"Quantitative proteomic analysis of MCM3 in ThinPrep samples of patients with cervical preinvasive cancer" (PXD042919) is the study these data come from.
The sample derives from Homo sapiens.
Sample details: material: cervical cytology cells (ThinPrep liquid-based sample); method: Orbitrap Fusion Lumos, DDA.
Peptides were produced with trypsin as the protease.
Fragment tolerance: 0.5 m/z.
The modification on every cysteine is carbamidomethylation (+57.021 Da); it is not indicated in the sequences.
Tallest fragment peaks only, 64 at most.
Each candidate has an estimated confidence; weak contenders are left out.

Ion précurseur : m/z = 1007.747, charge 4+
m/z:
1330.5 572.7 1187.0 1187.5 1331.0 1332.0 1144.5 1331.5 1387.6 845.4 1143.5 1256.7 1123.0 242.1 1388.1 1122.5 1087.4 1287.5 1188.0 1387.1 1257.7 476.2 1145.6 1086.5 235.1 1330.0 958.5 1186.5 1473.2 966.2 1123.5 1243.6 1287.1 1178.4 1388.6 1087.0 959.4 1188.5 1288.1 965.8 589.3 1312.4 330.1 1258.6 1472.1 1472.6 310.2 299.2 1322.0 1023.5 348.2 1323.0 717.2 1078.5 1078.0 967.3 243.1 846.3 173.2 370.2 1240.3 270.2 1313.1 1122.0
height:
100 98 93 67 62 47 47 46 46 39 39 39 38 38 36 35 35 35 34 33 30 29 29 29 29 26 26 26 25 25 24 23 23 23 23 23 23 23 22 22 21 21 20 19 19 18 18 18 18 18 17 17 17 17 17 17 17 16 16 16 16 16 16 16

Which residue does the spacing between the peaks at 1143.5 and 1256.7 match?
The gap comes to 113.2. The residue that fits is leucine or isoleucine (L/I), residue mass 113.1.

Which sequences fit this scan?
- YALQLQQIQGLISSIEAQLSELRSEMECQNQEYK (0.99)

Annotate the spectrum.
1330.5: y22(2+)
1187.0: y19(2+)
845.4: b7
1143.5: b10
1256.7: b11
1122.5: y18(2+)
1387.1: y23(2+)
1257.7: b11 M+1
476.2: b4
235.1: b2
958.5: b8
1243.6: y20(2+)
1287.1: y21(2+)
1087.0: y17(2+)
965.8: y15(2+)
589.3: b5
330.1: b3-18
1472.1: y25(2+)
310.2: y2
348.2: b3
717.2: b6
846.3: b7 M+1

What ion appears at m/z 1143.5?
m/z 1143.5, ion b10, the first 10 residues (YALQLQQIQG), charge 1+.

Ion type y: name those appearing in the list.
y2, y15, y17, y18, y19, y20, y21, y22, y23 and y25.

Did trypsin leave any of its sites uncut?
After R23; 1 in total.

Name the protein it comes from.
Keratin, type I cytoskeletal 13 (KRT13, P13646), residues 356 to 389.